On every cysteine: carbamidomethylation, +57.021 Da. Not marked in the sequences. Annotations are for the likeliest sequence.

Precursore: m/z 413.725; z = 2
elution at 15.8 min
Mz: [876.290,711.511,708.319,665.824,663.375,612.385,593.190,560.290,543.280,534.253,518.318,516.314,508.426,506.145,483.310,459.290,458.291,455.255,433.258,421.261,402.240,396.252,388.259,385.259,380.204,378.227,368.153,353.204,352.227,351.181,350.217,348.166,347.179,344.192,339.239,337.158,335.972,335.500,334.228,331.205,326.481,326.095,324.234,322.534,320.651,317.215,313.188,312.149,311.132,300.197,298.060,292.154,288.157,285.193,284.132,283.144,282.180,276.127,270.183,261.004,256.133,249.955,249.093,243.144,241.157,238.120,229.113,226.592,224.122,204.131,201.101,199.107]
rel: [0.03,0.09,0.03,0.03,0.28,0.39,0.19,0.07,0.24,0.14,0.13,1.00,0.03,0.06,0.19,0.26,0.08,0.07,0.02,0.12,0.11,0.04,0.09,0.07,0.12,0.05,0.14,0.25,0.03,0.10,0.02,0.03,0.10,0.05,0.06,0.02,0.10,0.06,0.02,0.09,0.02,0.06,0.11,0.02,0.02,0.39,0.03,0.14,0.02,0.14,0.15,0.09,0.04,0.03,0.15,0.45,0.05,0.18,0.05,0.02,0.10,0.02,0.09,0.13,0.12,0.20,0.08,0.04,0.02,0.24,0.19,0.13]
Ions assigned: 204.131 is y2 +GK; 317.215 is y3 +L; 388.259 is y4 +A; 459.290 is y5 +A; 516.314 is y6 +G; 663.375 is y7 +F; 311.132 is b2 +YF; 368.153 is b3 +G; 300.197 is y3-NH3; 283.144 is a2
Leading candidate: YFGAALGK (prob. 99%)
Mods: none
Chemical formula: C40H59N9O10
Matched intensity: 35%
Cleavages seen: 6 of 7
Precursor neutral mass: 825.435 Da
Order not fixed by the main ion series: G7-K8

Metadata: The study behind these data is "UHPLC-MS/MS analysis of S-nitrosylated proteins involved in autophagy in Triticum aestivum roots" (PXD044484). Origin (species): Triticum aestivum. The study examines protein S-nitrosylation in wheat roots during induced autophagy. Roots were incubated in water (control), antimycin A, potassium nitrite or S-nitrosoglutathione, and gel bands reacting with anti-S-nitrosocysteine antibodies were cut and identified by bottom-up proteomics. The sample: strain: Kazanskaya Yubileinaya; material: root tips; extract: water-soluble proteins, in-gel trypsin digest of excised gel band. Proteolysis: trypsin. The mass spectrometer used for acquisition was timsTOF Pro 2.